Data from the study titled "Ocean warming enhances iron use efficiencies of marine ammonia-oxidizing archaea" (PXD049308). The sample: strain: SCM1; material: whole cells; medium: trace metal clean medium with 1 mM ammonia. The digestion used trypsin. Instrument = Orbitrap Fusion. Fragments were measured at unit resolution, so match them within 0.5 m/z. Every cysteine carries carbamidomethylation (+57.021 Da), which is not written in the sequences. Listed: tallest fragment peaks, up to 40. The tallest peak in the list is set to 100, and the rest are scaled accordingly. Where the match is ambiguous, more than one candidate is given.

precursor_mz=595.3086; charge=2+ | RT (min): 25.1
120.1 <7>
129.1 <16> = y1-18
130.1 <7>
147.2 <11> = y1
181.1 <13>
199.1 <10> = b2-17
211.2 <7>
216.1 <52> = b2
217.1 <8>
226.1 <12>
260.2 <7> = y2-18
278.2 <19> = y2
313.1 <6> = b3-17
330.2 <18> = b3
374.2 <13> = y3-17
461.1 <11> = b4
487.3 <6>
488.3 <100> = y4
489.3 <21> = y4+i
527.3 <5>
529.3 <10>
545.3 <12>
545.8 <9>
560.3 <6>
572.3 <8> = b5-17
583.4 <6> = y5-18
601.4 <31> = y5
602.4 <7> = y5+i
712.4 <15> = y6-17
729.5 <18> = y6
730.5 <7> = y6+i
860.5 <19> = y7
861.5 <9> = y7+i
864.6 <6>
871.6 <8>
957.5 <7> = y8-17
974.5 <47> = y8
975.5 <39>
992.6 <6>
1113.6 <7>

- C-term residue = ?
  Lysine (K)

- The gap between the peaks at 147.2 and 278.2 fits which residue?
  The peaks are 131.0 apart, matching methionine (M) with residue mass 131.0.

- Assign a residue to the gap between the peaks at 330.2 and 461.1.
  A difference of 130.9 is observed; it matches methionine (M), residue mass 131.0.

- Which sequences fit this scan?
  SQNMQLPIMK, probability 99%

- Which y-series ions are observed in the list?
  y1, y2, y4, y5, y6, y7 and y8.

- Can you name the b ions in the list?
  b2, b3 and b4.

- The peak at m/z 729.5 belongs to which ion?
  The m/z 729.5 peak is y6, meaning the last 6 residues (QLPIMK), charge 1+.